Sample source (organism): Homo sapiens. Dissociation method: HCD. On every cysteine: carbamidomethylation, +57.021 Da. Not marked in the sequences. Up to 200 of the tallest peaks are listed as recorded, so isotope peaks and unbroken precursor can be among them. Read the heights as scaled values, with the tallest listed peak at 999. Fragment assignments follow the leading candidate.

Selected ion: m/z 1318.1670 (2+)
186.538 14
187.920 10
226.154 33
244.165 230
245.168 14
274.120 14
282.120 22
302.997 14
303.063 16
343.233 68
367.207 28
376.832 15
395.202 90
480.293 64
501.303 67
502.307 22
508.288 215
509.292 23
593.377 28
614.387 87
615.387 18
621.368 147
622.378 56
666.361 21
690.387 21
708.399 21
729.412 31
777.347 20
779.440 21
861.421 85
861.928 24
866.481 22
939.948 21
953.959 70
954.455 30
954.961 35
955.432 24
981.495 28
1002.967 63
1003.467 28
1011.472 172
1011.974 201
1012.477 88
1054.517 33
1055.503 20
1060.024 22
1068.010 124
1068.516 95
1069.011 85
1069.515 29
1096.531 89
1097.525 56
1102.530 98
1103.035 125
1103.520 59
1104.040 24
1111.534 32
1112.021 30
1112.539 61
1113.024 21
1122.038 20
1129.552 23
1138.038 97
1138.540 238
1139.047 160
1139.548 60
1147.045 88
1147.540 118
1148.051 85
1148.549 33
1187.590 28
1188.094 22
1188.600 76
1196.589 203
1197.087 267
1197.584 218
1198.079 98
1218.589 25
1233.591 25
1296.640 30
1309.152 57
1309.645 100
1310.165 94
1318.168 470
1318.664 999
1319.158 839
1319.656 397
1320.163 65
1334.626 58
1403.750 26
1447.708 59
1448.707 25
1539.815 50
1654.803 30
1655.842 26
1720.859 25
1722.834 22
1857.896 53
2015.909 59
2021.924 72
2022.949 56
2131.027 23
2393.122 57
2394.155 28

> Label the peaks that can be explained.
244.165 y2 +PK, 343.233 y3 +V, 501.303 y5 +SA, 614.387 y6 +I, 729.412 y7 +D, 1188.600 y10 +CLW, 1539.815 y13 +HTI, 1654.803 y14 +D, 395.202 b4, 508.288 b5 +L, 621.368 b6 +L, 708.399 b7 +S, 779.440 b8 +A, 866.481 b9 +S, 981.495 b10 +D, 1096.531 b11 +D, 1233.591 b12 +H, 1334.626 b13 +T, 1447.708 b14 +I, 1720.859 b16 +CL, 953.959 b17++ +W, 2021.924 b18 +D, 1011.472 b18++, 1068.010 b19++ +I, 1111.534 b20++ +S, 1147.045 b21++ +A, 1196.589 b22++ +V, 226.154 y2-H2O, 1055.503 y19-H2O++, 1112.539 y20-NH3++, 690.387 b7-H2O, 1102.530 b20-H2O++, 1138.038 b21-H2O++, 1187.590 b22-H2O++, 367.207 a4, 480.293 a5, 593.377 a6, 1309.152 p-H2O++, 1309.645 p-NH3++, 1318.168 p++, 274.120 int. IC, 282.120 int. SGH, 245.168 y2 13C, 502.307 y5 13C, 509.292 b5 13C, 615.387 y6 13C, 954.455 b17++ 13C, 954.961 b17++ 13C2, 1011.974 b18++ 13C, 1012.477 b18++ 13C2, 1068.516 b19++ 13C, 1069.011 b19++ 13C2, 1069.515 b19++ 13C3, 1097.525 b11 13C, 1103.035 b20-H2O++ 13C, 1138.540 b21-H2O++ 13C, 1139.047 b21-H2O++ 13C2, 1139.548 b21-H2O++ 13C3, 1147.540 b21++ 13C, 1148.051 b21++ 13C2, 1148.549 b21++ 13C3, 1188.094 b22-H2O++ 13C, 1197.087 b22++ 13C, 1197.584 b22++ 13C2, 1198.079 b22++ 13C3, 1318.664 p++ 13C, 1319.158 p++ 13C2, 1319.656 p++ 13C3, 1448.707 b14 13C

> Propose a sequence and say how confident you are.
LSGHLLSASDDHTICLWDISAVPK, 0.99

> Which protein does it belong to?
Histone-binding protein RBBP4 (RBBP4, Q09028), residues 189 to 212.

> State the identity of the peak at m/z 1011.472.
m/z 1011.472 = b18++; the first 18 residues (LSGHLLSASDDHTICLWD), charge 2+.

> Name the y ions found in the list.
y2, y3, y5, y6, y7, y10, y13 and y14.

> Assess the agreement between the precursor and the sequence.
The m/z should be 1318.1629 in theory, so the error is +3.1 ppm.